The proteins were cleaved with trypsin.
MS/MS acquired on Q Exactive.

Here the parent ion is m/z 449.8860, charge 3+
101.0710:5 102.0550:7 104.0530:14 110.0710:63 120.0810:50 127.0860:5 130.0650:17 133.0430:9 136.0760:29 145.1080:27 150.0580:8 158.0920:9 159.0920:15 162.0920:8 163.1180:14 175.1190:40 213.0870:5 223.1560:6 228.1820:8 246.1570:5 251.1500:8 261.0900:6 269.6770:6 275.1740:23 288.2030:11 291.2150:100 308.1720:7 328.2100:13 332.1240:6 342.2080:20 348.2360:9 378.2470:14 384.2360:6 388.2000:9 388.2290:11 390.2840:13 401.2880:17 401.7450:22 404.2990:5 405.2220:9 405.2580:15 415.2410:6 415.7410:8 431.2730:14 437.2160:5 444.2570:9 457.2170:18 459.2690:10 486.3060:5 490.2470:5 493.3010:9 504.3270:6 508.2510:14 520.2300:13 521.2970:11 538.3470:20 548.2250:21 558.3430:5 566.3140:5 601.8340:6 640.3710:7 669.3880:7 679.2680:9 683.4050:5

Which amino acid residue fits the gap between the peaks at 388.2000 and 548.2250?
gap=160.0250; residue=cysteine (C) with carbamidomethylation; residue mass=160.0306

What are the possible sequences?
[+144.1021]-ENC[+57.0215]MMHLLR (high, 99%)

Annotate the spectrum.
102.0550 = imm E; 104.0530 = imm M; 110.0710 = imm H; 133.0430 = imm C(cam); 145.1080 = tag ion; 158.0920 = y1-NH3; 175.1190 = y1; 246.1570 = a1; 269.6770 = y4^2+; 288.2030 = y2; 388.2000 = b2; 401.2880 = y3; 520.2300 = a3; 538.3470 = y4; 548.2250 = b3; 669.3880 = y5; 679.2680 = b4